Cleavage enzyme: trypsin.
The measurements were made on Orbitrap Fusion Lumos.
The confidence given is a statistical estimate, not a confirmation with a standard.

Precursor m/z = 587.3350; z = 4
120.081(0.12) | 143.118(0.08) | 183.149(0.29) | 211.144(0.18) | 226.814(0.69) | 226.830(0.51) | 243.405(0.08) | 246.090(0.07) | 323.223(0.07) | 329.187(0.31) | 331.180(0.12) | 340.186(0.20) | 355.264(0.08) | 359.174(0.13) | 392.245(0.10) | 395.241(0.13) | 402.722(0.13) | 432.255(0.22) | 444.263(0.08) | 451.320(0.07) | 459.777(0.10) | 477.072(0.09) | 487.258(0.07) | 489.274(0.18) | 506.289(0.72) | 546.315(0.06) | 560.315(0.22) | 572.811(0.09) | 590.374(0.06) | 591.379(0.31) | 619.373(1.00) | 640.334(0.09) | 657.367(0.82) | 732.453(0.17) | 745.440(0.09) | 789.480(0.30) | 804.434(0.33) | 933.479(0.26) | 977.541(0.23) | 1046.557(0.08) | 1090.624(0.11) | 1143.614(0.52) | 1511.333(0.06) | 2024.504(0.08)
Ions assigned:
- immonium F, 120.081
- internal-LP-CO, 183.149
- internal-LP, 211.144
- internal-GMG, 246.090
- y6++, 329.187
- internal-PLE, 340.186
- internal-IGMG, 359.174
- b1, 392.245
- y7++, 402.722
- y4, 432.255
- internal-PLEF, 487.258
- b2, 506.289
- y5, 560.315
- a3, 591.379
- b3, 619.373
- y6-NH3, 640.334
- y6, 657.367
- b4, 732.453
- b5, 789.480
- y7, 804.434
- y8, 933.479
- b7, 977.541
- y9, 1046.557
- b8, 1090.624
- y10, 1143.614
Top hit: (+304.21)-SNLIGMGILPLEFPQGVTR
Probability correct: 0.99
Also possible: none found
Elemental formula: C100[13C]7H177N25[15N]2O29S; Calculated mass: 2345.3102 Da; Error: +0.3 ppm; Intensity explained: 72%; Cleavages seen: 14 of 18; Residues whose order the peaks leave open: M6-G7, G16-R19